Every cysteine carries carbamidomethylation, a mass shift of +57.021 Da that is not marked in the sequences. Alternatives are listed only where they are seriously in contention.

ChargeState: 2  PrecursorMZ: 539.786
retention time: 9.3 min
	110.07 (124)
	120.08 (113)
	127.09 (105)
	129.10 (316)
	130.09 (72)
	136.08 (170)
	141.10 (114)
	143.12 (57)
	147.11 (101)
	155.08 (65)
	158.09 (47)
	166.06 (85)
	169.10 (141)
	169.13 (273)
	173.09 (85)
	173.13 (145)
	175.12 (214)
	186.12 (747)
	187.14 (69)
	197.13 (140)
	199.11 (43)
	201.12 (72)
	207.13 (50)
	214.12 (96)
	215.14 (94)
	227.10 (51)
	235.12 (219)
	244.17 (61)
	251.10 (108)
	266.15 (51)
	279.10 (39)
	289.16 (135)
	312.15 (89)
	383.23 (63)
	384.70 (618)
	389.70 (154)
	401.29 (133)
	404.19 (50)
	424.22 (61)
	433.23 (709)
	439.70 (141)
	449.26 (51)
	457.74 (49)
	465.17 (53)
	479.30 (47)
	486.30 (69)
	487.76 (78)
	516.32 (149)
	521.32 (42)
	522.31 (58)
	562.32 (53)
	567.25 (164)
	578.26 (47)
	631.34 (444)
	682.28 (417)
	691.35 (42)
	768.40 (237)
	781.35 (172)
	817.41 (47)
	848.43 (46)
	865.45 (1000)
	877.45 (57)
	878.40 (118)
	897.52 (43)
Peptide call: NVPHDDILR
Confidence: high, 99%
Other possibilities: none found
Chemical formula: C46H75N15O15
Cleavages seen: 6 of 8
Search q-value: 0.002
Protein's organism: Saccharomyces cerevisiae
Precursor neutral mass: 1077.557 Da
Specificity: one end was not made by the enzyme
Order taken from the database: N1-V2
Assigned peaks:
  175.12 y1
  401.29 y3
  516.32 y4
  631.34 y5
  768.40 y6
  384.70 y6^2
  865.45 y7
  433.23 y7^2
  214.12 b2
  158.09 y1-NH3
  848.43 y7-NH3
  424.22 y7-H2O^2
  186.12 a2
  169.13 int VP-CO
  197.13 int VP
  207.13 int PH-CO
  235.12 int PH
  465.17 int PHDD
  578.26 int PHDDI
  110.07 imm H

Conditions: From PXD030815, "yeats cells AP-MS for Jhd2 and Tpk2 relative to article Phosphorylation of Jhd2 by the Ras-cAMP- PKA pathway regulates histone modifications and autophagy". Derived from Saccharomyces cerevisiae. Conditions of this sample: material: affinity-purified protein complexes from cell lysate; medium: YPD rich medium; time: grown to OD600 1.0; extract: anti-FLAG or IgG bead affinity purification, on-bead trypsin digest. Cleaved with trypsin. The measurements used Q Exactive HF as the mass spectrometer and HCD for fragmentation.